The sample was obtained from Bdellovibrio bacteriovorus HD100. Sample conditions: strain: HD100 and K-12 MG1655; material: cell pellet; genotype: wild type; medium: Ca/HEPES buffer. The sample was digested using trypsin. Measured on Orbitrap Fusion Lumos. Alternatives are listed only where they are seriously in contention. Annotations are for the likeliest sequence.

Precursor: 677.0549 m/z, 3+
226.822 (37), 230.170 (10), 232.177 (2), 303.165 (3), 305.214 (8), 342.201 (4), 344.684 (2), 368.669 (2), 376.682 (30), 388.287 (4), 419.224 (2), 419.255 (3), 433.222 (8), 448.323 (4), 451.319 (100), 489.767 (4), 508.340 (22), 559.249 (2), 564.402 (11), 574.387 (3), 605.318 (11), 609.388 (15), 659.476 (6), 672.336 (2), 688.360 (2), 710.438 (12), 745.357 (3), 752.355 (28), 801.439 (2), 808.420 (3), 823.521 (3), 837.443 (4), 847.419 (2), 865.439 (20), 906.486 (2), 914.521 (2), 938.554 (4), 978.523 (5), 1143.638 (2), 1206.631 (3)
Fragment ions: 305.214 intact tag; 342.201 internal LLD; 419.255 b1; 451.319 y1; 508.340 y2; 605.318 b3; 609.388 y3; 688.360 b4-64; 710.438 y4; 752.355 b4; 801.439 b5-64; 823.521 y5; 837.443 a5; 865.439 b5; 914.521 b6-64; 938.554 y6; 978.523 b6; 1206.631 b8
Sequences that fit:
- [TMTpro]-NADM[Oxidation]LLLDLTTGK[TMTpro]	99%
Elemental formula: C76[13C]14H155N17[15N]4O28S; Intensity explained: 63%; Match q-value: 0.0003; Observed mass: 2028.143 Da